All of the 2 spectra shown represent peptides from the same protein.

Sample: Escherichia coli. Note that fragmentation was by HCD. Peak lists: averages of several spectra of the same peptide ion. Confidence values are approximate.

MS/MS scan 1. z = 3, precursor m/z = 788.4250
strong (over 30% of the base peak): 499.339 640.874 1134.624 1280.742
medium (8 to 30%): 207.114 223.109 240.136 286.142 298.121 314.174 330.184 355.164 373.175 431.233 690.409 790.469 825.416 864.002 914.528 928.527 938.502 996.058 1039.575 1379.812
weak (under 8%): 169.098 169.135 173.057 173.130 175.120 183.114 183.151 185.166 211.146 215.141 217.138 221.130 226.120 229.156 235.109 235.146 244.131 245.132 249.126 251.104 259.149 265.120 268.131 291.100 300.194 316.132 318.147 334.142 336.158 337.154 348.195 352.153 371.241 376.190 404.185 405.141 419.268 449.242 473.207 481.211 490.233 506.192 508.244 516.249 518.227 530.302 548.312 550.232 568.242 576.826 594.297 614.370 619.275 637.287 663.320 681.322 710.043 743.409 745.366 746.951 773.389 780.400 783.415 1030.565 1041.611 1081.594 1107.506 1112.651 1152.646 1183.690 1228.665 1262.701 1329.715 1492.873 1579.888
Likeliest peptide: DGISYTFSIVPAALGKEDPVRK (high)
Peak annotations: 499.339: y4, 614.370: y5, 743.409: y6, 928.527: y8, 1041.611: y9, 1112.651: y10, 1183.690: y11, 1280.742: y12, 640.874: y12²⁺, 1379.812: y13, 690.409: y13²⁺, 746.951: y14²⁺, 790.469: y15²⁺, 864.002: y16²⁺, 914.528: y17²⁺, 996.058: y18²⁺, 1039.575: y19²⁺, 173.057: b2, 286.142: b3, 373.175: b4, 637.287: b6, 548.312: y10-NH3²⁺, 1030.565: y19-H2O²⁺, 268.131: b3-H2O, 355.164: b4-H2O, 518.227: b5-H2O, 619.275: b6-H2O, 169.098: internal PA, 207.114: internal FS-CO, 221.130: internal TF-CO, 223.109: internal SY-CO, 235.109: internal FS, 240.136: internal PAA, 249.126: internal TF, 251.104: internal SY, 265.120: internal YT, 300.194: internal SIV, 318.147: internal TFS-H2O, 330.184: internal FSI-H2O, 334.142: internal SYT-H2O, 336.158: internal TFS, 348.195: internal FSI, 352.153: internal SYT, 449.242: internal TFSI

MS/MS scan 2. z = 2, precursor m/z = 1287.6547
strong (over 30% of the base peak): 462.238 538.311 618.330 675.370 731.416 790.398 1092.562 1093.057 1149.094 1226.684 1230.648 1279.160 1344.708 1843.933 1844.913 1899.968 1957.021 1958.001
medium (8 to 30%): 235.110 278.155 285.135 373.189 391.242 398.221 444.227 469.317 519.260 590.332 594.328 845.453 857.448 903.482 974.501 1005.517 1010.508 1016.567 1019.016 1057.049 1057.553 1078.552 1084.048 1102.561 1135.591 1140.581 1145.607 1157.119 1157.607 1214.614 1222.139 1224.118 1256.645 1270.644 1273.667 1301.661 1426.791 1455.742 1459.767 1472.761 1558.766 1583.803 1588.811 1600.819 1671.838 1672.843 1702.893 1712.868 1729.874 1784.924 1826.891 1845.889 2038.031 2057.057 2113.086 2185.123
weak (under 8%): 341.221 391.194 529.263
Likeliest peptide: DFKAGVLNEQQAQELIDHFIMK (high)
Peak annotations: 278.155: y2, 391.242: y3, 538.311: y4, 675.370: y5, 790.398: y6, 903.482: y7, 1016.567: y8, 1145.607: y9, 1273.667: y10, 1344.708: y11, 1472.761: y12, 1600.819: y13, 1729.874: y14, 1843.933: y15, 1957.021: y16, 2113.086: y18, 1057.049: y18²⁺, 391.194: b3, 462.238: b4, 519.260: b5, 618.330: b6, 731.416: b7, 845.453: b8, 974.501: b9, 1102.561: b10, 1301.661: b12, 1558.766: b14, 1671.838: b15, 1784.924: b16, 1899.968: b17, 1019.016: b18²⁺, 1092.562: b19²⁺, 1149.094: b20²⁺, 1214.614: b21²⁺, 1256.645: y10-NH3, 1455.742: y12-NH3, 1583.803: y13-NH3, 1712.868: y14-NH3, 1826.891: y15-NH3, 2038.031: y17-H2O, 373.189: b3-H2O, 444.227: b4-H2O, 1010.508: b18-NH3²⁺, 1084.048: b19-NH3²⁺, 1140.581: b20-NH3²⁺, 235.110: a2, 590.332: a6, 1279.160: p-NH3²⁺, 285.135: internal HF, 341.221: internal AGVL, 398.221: internal HFI, 529.263: internal HFIM, 1057.553: y18²⁺ M+1, 1093.057: b19²⁺ M+1, 1672.843: b15 M+1, 1844.913: y15 M+1, 1845.889: y15 M+2, 1958.001: y16 M+1

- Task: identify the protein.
  PFL-like enzyme TdcE (tdcE, P42632).

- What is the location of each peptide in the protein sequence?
  DFKAGVLNEQQAQELIDHFIMK (295-316), DGISYTFSIVPAALGKEDPVRK (666-687).

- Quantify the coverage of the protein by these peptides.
  Sequence coverage is 6% (44 of 764 residues).